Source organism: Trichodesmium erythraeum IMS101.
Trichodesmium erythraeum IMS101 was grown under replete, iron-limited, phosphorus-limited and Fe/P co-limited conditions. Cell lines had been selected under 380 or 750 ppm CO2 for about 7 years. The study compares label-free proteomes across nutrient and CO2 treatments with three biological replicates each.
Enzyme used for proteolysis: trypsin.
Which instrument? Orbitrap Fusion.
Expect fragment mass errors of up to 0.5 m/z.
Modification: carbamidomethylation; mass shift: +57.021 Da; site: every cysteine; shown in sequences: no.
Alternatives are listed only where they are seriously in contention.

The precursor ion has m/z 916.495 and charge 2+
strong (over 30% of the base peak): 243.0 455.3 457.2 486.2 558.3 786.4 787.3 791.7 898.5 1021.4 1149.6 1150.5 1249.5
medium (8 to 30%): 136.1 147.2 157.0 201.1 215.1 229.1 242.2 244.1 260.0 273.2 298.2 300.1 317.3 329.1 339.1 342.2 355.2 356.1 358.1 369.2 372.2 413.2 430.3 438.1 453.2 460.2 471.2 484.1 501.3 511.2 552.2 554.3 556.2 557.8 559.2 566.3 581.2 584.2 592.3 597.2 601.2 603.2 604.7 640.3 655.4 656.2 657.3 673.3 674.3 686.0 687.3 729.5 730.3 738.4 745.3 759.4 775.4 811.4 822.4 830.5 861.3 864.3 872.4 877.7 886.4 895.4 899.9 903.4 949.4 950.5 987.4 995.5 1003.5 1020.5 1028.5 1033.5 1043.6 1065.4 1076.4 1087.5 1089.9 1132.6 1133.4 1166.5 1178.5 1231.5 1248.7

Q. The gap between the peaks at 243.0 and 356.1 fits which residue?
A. Gap 113.1: leucine or isoleucine (L/I), residue mass 113.1.

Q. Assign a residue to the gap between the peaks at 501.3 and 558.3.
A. Between the peaks lies a gap of 57.0, matching glycine (G), for which the residue mass is 57.0.

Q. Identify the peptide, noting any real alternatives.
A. LEIEVVEAYNNGALGIK - confident

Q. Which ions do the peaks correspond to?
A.
mz,ion
243.0,b2
786.4,y8
558.3,y6
1149.6,y11
787.3,y8 13C
1150.5,y11 13C
457.2,a4
356.1,b3
949.4,y9
215.1,a2
147.2,y1
430.3,y4
1028.5,b9-H2O
413.2,y4-NH3
655.4,a6
559.2,y6 13C
1020.5,y10
566.3,b5-H2O
260.0,y2
501.3,y5
1248.7,y12
300.1,y3-NH3
1231.5,y12-NH3
317.3,y3
584.2,b5
1003.5,y10-NH3
136.1,immonium Y

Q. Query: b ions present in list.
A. b2, b3 and b5.

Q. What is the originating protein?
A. Hemolysin-type calcium-binding region (Tery_0424, Q119E0), residues 560 to 576.

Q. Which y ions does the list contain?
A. y1, y2, y3, y4, y5, y6, y8, y9, y10, y11 and y12.